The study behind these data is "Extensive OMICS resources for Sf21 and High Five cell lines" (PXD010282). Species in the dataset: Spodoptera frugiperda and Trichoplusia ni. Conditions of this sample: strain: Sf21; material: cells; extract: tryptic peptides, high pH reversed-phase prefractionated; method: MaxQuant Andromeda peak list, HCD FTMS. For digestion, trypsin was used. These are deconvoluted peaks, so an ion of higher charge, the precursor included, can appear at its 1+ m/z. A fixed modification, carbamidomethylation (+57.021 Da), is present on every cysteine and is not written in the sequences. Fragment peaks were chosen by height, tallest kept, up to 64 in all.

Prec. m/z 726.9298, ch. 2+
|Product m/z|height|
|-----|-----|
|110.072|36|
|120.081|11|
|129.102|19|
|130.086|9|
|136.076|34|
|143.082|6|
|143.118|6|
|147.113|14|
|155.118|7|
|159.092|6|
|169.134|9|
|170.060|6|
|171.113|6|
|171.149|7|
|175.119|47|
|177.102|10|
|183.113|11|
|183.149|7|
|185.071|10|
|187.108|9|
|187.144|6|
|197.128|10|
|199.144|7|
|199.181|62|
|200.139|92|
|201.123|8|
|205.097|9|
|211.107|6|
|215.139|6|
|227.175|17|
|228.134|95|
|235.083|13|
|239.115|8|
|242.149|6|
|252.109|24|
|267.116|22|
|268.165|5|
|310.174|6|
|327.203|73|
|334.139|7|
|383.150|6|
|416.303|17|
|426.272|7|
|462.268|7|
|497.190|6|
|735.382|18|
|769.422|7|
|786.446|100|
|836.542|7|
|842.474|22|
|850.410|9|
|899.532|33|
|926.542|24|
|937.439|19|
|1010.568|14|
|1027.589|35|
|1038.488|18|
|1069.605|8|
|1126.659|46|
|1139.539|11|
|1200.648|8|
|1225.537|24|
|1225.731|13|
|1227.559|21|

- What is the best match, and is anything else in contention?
  NIVVQLPSADIKR
Confidence: 99%

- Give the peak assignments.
  786.446 is y7, 228.134 is b2, 200.139 is a2, 327.203 is b3, 175.119 is y1, 1126.659 is y10, 1027.589 is y9, 899.532 is y8, 1010.568 is y9-NH3, 1225.731 is y11, 426.272 is b4, 199.144 is internal VV, 769.422 is y7-NH3, 171.149 is internal VV-CO, 211.107 is b2-NH3, 242.149 is internal QL, 310.174 is b3-NH3